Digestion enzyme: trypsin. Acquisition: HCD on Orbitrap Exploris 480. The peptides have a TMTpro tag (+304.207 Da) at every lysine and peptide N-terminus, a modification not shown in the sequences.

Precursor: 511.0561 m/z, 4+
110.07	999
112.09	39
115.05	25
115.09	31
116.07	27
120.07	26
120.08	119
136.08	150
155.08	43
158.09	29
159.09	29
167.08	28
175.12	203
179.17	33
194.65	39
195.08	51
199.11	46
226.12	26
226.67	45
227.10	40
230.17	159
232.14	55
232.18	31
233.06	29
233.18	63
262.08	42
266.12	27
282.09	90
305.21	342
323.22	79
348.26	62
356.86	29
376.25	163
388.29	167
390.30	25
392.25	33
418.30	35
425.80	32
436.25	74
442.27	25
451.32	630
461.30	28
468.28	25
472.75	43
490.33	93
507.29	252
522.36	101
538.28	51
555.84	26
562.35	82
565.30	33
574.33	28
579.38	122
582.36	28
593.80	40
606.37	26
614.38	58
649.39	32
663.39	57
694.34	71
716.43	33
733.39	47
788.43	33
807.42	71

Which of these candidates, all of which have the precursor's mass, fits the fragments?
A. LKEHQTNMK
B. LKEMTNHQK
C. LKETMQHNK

Candidate B, LKEMTNHQK.

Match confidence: almost certain
Peak assignments: imm H at 110.07; intact tag at 305.21; a1 at 390.30; b1 at 418.30; b2²⁺ at 425.80; y1 at 451.32; b3²⁺ at 490.33; b4²⁺ at 555.84; y2-NH3 at 562.35; y2 at 579.38; b5²⁺ at 606.37; b6²⁺ at 663.39; y3 at 716.43